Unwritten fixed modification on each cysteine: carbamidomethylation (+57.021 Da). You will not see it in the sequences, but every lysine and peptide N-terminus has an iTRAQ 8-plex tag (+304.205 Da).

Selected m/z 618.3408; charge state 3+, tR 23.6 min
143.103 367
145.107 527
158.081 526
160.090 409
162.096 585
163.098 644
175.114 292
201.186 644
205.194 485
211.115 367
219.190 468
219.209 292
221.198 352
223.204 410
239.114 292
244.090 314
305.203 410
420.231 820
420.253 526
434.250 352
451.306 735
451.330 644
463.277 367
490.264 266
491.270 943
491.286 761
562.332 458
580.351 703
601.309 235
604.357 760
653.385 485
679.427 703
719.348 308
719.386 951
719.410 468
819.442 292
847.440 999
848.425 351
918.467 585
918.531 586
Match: DALDQAQQVEK
P(correct): 99%
Modified residues: only the fixed ones; Formula: C65[13C]14H133N21[15N]2O27; Calculated mass: 1852.0152 Da; Precursor mass error: -7.9 ppm; Bond coverage: 8 of 10; Protein: CAP-Gly domain containing linker protein 2 (CLIP2, A0ABI8A3S8); Measured neutral mass: 1852.001 Da; Order not shown by the fragments: E10-K11
Fragment ions: 420.231 (b(1)), 463.277 (a(2)), 491.270 (b(2)), 580.351 (y(2)), 604.357 (b(3)), 679.427 (y(3)), 719.386 (b(4)), 819.442 (a(5)), 847.440 (b(5)), 918.467 (b(6)), 918.531 (y(5)-NH3)

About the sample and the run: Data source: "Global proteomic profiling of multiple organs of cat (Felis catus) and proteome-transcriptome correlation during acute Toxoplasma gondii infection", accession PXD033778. Derived from Felis catus. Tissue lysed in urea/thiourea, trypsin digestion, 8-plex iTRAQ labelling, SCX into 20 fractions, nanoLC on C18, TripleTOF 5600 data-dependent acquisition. Proteins were digested with trypsin. Instrument for these spectra: TripleTOF 5600.